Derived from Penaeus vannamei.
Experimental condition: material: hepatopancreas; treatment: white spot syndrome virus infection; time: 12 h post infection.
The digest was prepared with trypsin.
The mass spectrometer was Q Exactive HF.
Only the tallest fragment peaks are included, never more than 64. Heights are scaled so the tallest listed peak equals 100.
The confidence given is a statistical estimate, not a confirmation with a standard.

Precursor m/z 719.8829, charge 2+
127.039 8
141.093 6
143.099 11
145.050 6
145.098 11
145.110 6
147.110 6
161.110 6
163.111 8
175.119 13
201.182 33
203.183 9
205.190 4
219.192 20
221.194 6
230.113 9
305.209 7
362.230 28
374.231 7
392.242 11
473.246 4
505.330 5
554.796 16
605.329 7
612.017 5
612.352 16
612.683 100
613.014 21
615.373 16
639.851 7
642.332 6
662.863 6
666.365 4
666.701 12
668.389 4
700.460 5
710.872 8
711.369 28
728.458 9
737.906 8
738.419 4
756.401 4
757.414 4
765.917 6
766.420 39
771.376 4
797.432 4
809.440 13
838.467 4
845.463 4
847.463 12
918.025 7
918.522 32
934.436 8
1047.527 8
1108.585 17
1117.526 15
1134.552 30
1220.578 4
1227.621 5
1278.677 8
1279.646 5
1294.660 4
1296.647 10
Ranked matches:
1) [iTRAQ8plex]-SLYEQQRPN (prob. 0.60)
Neutral mass: 1437.751 Da
Matched peaks:
| m/z | ion |
|---|---|
| 230.113 | y2 |
| 642.332 | y5 |
| 771.376 | y6 |
| 934.436 | y7 |
| 1047.527 | y8 |
| 392.242 | b1 |
| 505.330 | b2 |
| 668.389 | b3 |
| 797.432 | b4 |
| 605.329 | b7++ |
| 710.872 | prec-H2O++ |
| 711.369 | prec-NH3++ |
| 305.209 | cleaved tag |